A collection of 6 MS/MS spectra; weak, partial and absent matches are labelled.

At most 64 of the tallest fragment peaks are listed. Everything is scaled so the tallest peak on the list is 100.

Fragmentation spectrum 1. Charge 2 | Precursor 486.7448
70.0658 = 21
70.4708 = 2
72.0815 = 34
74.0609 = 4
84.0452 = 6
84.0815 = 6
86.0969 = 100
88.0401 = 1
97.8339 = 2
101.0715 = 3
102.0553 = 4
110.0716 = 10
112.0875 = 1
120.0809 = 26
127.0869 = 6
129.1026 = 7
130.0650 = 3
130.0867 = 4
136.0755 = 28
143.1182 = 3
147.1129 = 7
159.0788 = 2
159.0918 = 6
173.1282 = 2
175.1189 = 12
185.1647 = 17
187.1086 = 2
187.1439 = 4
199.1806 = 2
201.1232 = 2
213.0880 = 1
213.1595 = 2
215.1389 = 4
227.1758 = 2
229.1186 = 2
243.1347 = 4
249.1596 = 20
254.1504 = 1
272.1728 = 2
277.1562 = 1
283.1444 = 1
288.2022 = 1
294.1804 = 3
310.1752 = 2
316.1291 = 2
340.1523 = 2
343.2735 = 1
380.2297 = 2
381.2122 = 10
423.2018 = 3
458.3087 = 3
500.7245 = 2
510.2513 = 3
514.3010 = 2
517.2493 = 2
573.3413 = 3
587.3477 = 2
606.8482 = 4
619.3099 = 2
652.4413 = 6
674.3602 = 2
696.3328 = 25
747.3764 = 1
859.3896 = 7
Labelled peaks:
147.1129,y1
294.1804,y2
381.2122,y3
510.2513,y4
696.3328,y5
859.3896,y6
277.1562,b2
129.1026,y1-18
130.0867,y1-17
340.1523,y5-17^2+
249.1596,a2
316.1291,int. WE
84.0452,imm E-18
84.0815,imm K-17
86.0969,imm L/I
102.0553,imm E
120.0809,imm F
136.0755,imm Y
159.0918,imm W
Candidates:
1) LYWESFK (0.99)
Elemental formula: C49H65N9O12; Intensity explained: 58%

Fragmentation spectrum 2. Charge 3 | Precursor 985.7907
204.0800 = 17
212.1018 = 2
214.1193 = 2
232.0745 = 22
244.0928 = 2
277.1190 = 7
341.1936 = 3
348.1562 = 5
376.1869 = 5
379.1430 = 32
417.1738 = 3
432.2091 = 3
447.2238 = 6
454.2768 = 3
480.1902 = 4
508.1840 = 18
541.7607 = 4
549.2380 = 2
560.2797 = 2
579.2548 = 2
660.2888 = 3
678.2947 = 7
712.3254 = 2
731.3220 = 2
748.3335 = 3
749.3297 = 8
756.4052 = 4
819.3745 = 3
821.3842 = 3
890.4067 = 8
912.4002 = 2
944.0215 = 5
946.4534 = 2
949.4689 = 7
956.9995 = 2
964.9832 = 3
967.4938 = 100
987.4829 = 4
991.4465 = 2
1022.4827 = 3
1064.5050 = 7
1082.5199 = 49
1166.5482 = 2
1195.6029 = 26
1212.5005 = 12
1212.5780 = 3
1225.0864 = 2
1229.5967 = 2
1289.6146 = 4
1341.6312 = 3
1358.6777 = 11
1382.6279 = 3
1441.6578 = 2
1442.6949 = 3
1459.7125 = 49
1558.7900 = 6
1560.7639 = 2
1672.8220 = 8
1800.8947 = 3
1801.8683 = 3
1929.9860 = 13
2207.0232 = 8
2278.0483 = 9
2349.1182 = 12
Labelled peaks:
341.1936,y3
454.2768,y4
756.4052,y7
967.4938,y9
1082.5199,y10
541.7607,y10^2+
1195.6029,y11
1358.6777,y12
1459.7125,y13
1558.7900,y14
1672.8220,y15
1800.8947,y17
964.9832,y18^2+
1022.4827,y19^2+
2207.0232,y20
2278.0483,y21
2349.1182,y22
232.0745,b2
379.1430,b3
508.1840,b4
678.2947,b6
749.3297,b7
912.4002,b8
1212.5005,b11
949.4689,y9-18
1064.5050,y10-18
1341.6312,y12-17
1442.6949,y13-17
1166.5482,y22-17^2+
660.2888,b6-18
731.3220,b7-18
204.0800,a2
480.1902,a4
212.1018,int. PN
214.1193,int. NV
244.0928,int. DQ
277.1190,int. FE
348.1562,int. AFE
376.1869,int. FEV
417.1738,int. NSSQ
447.2238,int. AFEV
Candidates:
1) C[Carbamidomethyl]AFEVAAYDQGANVTYIDPNSSQIGHK (0.99)
Elemental formula: C128H191N35O44S; Intensity explained: 86%

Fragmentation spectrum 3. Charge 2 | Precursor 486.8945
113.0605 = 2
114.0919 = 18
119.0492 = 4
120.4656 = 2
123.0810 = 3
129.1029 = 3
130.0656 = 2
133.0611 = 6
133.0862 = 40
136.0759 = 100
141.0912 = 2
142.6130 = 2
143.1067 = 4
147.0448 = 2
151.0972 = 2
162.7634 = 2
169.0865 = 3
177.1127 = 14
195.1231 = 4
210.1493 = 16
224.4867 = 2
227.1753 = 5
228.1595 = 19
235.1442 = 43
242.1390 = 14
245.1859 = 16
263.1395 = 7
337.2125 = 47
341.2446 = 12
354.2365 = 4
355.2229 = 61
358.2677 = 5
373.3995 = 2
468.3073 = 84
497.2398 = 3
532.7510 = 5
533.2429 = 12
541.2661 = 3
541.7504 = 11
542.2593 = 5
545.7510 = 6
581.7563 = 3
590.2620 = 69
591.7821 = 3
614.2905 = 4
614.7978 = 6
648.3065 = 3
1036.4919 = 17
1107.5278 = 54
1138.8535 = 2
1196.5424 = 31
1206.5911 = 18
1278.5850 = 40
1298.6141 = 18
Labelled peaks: nothing assigned
Candidates: none found

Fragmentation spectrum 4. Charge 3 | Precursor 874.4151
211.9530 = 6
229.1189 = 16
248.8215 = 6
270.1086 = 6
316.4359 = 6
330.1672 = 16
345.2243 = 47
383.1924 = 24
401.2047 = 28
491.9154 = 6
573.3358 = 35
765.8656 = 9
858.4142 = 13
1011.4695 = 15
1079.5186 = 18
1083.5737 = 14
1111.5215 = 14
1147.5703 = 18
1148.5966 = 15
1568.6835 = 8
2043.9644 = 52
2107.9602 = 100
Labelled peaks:
1147.5703,y11
858.4142,y16^2+
2107.9602,y20
229.1189,b2
330.1672,b3
401.2047,b4
2043.9644,y20-64
383.1924,b4-18
Candidates:
1) IDTAISSM[Oxidation]AWGTSHPGTESM[Oxidation]VAALR (0.85)
Elemental formula: C110H177N31O39S2; Intensity explained: 57%

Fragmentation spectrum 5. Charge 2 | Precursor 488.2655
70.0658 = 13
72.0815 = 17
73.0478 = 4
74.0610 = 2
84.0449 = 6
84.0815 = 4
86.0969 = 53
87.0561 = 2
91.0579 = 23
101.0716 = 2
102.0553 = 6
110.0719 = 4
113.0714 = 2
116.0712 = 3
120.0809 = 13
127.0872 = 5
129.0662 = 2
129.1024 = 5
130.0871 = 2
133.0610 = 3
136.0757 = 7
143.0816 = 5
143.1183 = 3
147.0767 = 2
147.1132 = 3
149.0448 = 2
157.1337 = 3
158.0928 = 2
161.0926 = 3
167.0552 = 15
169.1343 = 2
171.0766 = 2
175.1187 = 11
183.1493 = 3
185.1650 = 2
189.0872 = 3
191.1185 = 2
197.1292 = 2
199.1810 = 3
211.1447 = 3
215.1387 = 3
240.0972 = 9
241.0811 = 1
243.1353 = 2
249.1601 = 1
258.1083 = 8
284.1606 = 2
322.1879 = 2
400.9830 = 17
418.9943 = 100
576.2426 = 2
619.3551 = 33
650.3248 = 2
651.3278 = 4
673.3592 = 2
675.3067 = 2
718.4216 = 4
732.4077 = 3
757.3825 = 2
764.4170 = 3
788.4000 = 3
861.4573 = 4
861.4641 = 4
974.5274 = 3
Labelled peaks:
175.1187,y1
322.1879,y2
619.3551,y5
718.4216,y6
258.1083,b2
158.0928,y1-17
240.0972,b2-18
241.0811,b2-17
102.0553,a1
70.0658,imm P
72.0815,imm V
74.0610,imm T
84.0449,imm E-18
101.0716,imm Q
120.0809,imm F
Candidates:
1) EQVPVTFR (0.55)

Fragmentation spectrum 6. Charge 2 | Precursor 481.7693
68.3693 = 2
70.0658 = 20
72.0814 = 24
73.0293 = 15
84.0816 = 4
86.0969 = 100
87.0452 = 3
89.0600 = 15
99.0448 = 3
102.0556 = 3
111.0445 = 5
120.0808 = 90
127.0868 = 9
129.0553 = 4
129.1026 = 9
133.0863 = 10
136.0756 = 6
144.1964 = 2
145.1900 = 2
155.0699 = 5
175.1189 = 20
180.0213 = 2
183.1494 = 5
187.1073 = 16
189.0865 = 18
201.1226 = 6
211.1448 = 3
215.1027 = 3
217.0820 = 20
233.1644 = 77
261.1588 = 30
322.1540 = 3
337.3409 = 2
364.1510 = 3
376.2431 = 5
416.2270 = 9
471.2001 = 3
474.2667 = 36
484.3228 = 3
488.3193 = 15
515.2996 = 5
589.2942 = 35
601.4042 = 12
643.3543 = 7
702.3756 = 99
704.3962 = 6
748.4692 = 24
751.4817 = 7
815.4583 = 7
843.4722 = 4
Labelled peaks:
175.1189,y1
474.2667,y4
589.2942,y5
702.3756,y6
815.4583,y7
261.1588,b2
233.1644,a2
86.0969,imm L/I
102.0556,imm E
120.0808,imm F
Candidates:
1) FLLDGLER (0.85)
Elemental formula: C44H71N11O13; Intensity explained: 61%

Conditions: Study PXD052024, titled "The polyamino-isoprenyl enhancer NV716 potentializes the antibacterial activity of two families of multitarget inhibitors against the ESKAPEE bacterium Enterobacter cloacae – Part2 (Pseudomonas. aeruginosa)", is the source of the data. Sample from Pseudomonas aeruginosa BWHPSA046. The enzyme used for digestion was trypsin. The mass spectrometer was Q Exactive Plus. These are deconvoluted peaks, so an ion of higher charge, the precursor included, can appear at its 1+ m/z.